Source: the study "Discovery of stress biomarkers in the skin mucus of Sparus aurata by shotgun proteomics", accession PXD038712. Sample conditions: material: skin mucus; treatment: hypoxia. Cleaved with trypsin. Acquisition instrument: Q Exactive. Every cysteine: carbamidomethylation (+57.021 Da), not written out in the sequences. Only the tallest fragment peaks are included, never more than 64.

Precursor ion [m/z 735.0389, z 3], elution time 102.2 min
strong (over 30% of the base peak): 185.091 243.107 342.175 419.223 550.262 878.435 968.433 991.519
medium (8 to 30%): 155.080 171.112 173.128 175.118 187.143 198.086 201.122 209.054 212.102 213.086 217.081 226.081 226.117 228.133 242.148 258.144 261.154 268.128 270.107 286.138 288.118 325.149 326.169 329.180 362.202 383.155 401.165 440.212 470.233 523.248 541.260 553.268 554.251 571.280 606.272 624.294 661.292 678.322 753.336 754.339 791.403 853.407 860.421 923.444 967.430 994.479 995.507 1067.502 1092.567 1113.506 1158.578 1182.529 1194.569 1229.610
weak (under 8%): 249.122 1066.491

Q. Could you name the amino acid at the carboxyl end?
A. Lysine, symbol K.

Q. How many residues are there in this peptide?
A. 20 residues.

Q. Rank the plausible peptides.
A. {"NQVQTPLDNTTISLQMGTNK": 0.99}

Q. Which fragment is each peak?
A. 173.13 (internal IS-CO) | 201.12 (internal IS) | 226.08 (b2-NH3) | 228.13 (internal QV) | 242.15 (internal LQ) | 243.11 (b2) | 261.15 (y2) | 325.15 (b3-NH3) | 326.17 (internal PLD) | 329.18 (internal VQT) | 342.18 (b3) | 362.20 (y3) | 419.22 (y4) | 440.21 (internal PLDN) | 470.23 (b4) | 541.26 (internal PLDNT) | 550.26 (y5) | 553.27 (b5-H2O) | 554.25 (b5-NH3) | 571.28 (b5) | 661.29 (y6-NH3) | 678.32 (y6) | 791.40 (y7) | 860.42 (y8-H2O) | 878.44 (y8) | 991.52 (y9) | 1092.57 (y10) | 1194.57 (b11-H2O)

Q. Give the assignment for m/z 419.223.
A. The identity of the m/z 419.223 peak is y4: the last 4 residues (GTNK), charge 1+.